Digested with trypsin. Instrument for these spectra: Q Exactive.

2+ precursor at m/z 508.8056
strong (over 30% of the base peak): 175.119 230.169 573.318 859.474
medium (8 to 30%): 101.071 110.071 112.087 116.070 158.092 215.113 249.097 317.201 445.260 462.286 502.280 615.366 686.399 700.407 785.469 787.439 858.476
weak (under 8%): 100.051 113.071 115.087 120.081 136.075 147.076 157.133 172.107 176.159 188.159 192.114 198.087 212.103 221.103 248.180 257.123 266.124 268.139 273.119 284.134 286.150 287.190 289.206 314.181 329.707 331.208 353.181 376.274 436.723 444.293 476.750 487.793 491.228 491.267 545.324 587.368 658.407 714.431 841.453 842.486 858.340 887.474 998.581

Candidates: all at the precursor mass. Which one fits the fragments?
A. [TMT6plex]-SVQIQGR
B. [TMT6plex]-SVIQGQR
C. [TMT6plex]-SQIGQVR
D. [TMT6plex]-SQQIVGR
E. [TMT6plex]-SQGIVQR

(D)

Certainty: 98%
Identified fragments: 101.071 Imm-Q | 112.087 Imm-R-NH3 | 158.092 y1-NH3 | 175.119 y1 | 215.113 y2-NH3 | 230.169 cleaved tag | 289.206 a1 | 314.181 y3-NH3 | 317.201 b1 | 331.208 y3 | 444.293 y4 | 445.260 b2 | 545.324 a3 | 573.318 b3 | 658.407 a4 | 686.399 b4 | 700.407 y6 | 785.469 b5 | 842.486 b6